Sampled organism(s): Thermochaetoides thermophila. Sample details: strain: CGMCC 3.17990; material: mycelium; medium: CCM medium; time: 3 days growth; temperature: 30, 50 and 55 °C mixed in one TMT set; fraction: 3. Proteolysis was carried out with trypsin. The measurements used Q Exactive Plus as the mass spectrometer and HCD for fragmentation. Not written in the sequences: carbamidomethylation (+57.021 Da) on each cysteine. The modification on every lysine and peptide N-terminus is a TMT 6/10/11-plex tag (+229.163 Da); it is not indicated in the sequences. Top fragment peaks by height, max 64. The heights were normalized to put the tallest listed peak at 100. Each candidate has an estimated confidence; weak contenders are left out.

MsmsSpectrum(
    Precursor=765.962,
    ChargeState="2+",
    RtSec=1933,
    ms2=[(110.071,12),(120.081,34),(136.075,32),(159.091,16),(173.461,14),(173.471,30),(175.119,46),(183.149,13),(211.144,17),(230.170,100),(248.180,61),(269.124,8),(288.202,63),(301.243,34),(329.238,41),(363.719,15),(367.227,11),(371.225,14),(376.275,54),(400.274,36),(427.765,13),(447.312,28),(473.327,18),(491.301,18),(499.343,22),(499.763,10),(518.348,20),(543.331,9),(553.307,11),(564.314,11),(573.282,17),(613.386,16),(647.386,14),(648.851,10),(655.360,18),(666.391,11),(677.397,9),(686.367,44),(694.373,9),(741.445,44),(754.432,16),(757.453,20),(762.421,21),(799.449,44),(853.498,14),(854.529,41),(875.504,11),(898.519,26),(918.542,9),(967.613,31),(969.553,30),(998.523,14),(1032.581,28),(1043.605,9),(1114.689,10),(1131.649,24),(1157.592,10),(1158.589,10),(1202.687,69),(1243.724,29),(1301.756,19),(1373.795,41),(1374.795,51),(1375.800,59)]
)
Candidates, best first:
  VAVNQIIFEIR	99%
Formula: C68[13C]4H120N17[15N]O18
Explained intensity: 44%
Cleavages seen: 10 of 10
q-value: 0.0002
From protein: Uncharacterized protein (CTHT_0013790, G0S1J2)
Location: 169-179
Protein's organism: Chaetomium thermophilum
Precursor neutral mass: 1529.909 Da
Residues whose order the peaks leave open: none
Marked peaks: 120.081 imm F, 175.119 y1, 230.170 intact tag, 288.202 y2, 301.243 a1, 329.238 b1, 400.274 b2, 499.343 b3, 564.314 y4, 613.386 b4, 677.397 y5, 741.445 b5, 757.453 prec-NH3²⁺, 854.529 b6, 918.542 y7, 967.613 b7, 1032.581 y8, 1114.689 b8, 1131.649 y9, 1202.687 y10, 1243.724 b9